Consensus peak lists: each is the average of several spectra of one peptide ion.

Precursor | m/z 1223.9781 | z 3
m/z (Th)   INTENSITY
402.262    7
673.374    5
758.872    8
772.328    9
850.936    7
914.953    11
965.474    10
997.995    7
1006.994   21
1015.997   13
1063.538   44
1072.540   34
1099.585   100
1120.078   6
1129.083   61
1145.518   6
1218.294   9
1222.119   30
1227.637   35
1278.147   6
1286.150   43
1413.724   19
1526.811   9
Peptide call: RPASNMDPYIVTGLLAETTILWQPSLEAEALAAK - 0.90
Modified residues: none
Formula: C165H265N41O51S
Calculated monoisotopic mass: 3668.9124 Da
Share of listed intensity explained: 94%
Bond coverage: 11 of 33
From protein: Glutamine synthetase, chloroplastic (GLN2, P25462)
Position in protein: 384-417
Residues the ladder does not order: R1-D7, P8-I10, V11-E17, P24-E27, A28-A30, L31-K34
Interpreted peaks:
402.262 y4
673.374 y7
772.328 b7
914.953 b17++
965.474 b18++
1006.994 b19-H2O++
1015.997 b19++
1063.538 b20-H2O++
1072.540 b20++
1099.585 y11
1120.078 b21-H2O++
1129.083 b21++
1145.518 b10
1218.294 p-NH3+++
1222.119 b22++
1227.637 y12
1286.150 b23++
1413.724 y13
1526.811 y14

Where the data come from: Taxon: Zea mays. Fragmentation by CID.